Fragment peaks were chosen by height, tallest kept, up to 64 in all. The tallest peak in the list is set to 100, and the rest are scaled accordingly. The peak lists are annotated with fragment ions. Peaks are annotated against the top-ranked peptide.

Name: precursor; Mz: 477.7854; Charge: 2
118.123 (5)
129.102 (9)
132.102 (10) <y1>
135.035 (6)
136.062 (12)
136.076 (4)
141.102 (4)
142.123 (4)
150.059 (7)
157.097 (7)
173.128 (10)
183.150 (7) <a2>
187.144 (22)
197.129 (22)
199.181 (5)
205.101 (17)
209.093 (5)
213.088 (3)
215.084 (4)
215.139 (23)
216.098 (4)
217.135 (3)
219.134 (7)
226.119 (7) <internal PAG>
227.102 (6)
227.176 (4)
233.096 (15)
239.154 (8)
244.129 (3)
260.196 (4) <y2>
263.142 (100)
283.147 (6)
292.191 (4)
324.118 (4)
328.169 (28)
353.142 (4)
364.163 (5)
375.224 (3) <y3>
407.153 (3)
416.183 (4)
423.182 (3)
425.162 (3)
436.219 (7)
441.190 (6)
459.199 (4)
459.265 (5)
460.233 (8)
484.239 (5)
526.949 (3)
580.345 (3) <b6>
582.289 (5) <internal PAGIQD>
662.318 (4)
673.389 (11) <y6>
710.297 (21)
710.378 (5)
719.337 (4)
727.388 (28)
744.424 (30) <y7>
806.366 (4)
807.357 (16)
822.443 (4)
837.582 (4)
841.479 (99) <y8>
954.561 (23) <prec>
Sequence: LPAGIQDKL - 95%
Theoretical neutral mass: 953.5546 Da
Matched intensity: 28%
Bonds covered: 6 of 8
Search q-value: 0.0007
Protein match: Mitofusin-1 (MFN1, Q8IWA4)
Location: 484-492

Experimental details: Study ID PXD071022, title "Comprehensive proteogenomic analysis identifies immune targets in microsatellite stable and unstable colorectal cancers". Derived from Homo sapiens. The sample: material: primary tumor tissue (rectum); clinical group: rectum adenocarcinoma; extract: HLA class I peptides (W6/32 immunoprecipitation). Undigested sample; no protease applied. Instrument for these spectra: Orbitrap Ascend.